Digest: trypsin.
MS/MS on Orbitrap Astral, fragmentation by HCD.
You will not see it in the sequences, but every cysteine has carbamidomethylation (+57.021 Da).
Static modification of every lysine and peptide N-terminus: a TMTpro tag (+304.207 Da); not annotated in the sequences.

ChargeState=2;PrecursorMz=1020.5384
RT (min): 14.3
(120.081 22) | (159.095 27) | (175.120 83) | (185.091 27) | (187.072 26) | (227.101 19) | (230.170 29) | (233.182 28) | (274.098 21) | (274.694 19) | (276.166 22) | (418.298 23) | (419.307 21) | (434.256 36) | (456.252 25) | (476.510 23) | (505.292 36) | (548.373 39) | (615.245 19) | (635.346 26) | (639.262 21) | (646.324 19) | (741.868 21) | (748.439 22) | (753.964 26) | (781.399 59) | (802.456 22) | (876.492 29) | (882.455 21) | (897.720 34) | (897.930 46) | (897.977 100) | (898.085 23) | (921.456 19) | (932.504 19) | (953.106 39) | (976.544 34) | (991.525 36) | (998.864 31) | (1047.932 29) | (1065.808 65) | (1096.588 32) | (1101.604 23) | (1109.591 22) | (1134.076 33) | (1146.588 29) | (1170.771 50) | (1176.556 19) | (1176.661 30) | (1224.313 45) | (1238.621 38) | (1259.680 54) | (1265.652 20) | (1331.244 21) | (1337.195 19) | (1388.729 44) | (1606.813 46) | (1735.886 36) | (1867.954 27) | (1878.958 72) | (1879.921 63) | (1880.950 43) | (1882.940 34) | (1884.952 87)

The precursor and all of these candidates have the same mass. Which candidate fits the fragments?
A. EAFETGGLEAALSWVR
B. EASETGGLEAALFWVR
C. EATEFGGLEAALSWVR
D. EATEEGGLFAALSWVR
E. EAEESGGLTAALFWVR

Best fit: A

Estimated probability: 99%
Peak annotations: y1 = 175.120, b4 = 781.399, y12 = 1259.680, y15 = 1606.813, y13 = 1388.729, b9 = 1238.621, b1 = 434.256, b2 = 505.292, y10 = 1101.604, y7 = 802.456, b8 = 1109.591, immonium F = 120.081, b5 = 882.455, b6-H2O = 921.456